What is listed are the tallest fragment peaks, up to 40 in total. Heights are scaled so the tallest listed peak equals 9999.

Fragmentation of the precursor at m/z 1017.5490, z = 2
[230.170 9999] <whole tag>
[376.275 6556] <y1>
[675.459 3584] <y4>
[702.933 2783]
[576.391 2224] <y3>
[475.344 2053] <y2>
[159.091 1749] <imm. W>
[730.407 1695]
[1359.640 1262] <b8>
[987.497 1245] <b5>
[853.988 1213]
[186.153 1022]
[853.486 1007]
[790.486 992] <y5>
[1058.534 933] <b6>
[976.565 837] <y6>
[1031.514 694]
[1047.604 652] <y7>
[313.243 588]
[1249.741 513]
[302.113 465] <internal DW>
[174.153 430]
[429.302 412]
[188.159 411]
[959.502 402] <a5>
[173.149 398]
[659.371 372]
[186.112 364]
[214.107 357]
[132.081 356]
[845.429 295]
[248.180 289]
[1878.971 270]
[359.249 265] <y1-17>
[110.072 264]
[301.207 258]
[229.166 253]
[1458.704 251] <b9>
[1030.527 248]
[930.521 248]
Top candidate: (tmt)-LDWDK(succ)AWDVTVK(tmt)
Certainty: good
Modified residues: a TMT 6/10/11-plex tag on the N-terminus, succinylation on K5 and a TMT 6/10/11-plex tag on K12 | Chemical formula: C89[13C]8H146N18[15N]2O27 | Calculated mass: 2033.0875 Da | Intensity explained: 69% | Backbone bonds with an ion: 7 of 11 | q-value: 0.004 | Species: Mus musculus | Order not fixed by the main ion series: L1-K5

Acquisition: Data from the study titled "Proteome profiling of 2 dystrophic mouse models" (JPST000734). Sample: Mus musculus. Conditions of this sample: strain: C57BL/6 background; material: tibialis anterior muscle; health: mixed: healthy and Duchenne muscular dystrophy models; time: 16 weeks of age; multiplexed genotypes: wild type, mdx, mdx52 (3 mice each); fraction: IEF fraction 07. Proteins were cut into peptides with trypsin. The spectra come from Q Exactive, and fragmentation was by HCD.